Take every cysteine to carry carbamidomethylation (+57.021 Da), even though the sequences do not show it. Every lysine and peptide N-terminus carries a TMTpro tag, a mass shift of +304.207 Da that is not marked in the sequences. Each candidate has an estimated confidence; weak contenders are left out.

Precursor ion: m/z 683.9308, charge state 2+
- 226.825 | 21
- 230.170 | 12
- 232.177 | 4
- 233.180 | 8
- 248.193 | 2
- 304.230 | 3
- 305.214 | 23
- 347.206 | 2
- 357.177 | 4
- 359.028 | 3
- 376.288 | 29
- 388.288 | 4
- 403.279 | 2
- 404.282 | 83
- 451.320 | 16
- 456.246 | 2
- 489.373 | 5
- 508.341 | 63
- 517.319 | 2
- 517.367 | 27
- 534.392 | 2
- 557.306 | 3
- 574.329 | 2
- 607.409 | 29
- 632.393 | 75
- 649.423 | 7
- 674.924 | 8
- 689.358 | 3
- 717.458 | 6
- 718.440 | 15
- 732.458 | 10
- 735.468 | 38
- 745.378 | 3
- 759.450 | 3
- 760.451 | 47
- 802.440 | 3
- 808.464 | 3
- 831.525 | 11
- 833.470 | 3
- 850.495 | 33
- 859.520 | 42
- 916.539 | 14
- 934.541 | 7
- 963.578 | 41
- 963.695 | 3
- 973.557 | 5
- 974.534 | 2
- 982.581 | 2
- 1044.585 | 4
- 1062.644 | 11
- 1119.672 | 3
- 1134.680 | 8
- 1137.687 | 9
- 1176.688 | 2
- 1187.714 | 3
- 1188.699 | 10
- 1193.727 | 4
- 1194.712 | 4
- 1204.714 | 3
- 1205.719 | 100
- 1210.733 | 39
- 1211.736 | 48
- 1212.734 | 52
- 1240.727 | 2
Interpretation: VIDQVGK
Confidence: 99%
PTMs: only the fixed ones
Formula: C49[13C]14H109N11[15N]4O17
Theoretical neutral mass: 1365.8477 Da
Share of listed intensity explained: 60%
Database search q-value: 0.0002
From protein: Transcription termination/antitermination protein NusA (nusA, Q6MMS7)
Measured neutral mass: 1365.847 Da
Marked peaks:
305.214	intact tag
357.177	IDQ internal
376.288	a1
404.282	b1
451.320	y1
456.246	IDQV internal
489.373	a2
508.341	y2
517.367	b2
607.409	y3
632.393	b3
674.924	precursor-18^2
717.458	y4-18
718.440	y4-17
732.458	a4
735.468	y4
760.451	b4
831.525	a5
833.470	y5-17
850.495	y5
859.520	b5
916.539	b6
963.578	y6

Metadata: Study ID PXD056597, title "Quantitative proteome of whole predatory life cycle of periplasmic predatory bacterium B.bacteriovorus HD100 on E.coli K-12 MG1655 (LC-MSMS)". Source species: Bdellovibrio bacteriovorus HD100. Recorded for this sample: strain: HD100 and K-12 MG1655; material: cell pellet; genotype: wild type; medium: Ca/HEPES buffer. Cleaved with trypsin. Measurements were performed with Orbitrap Fusion Lumos as the instrument.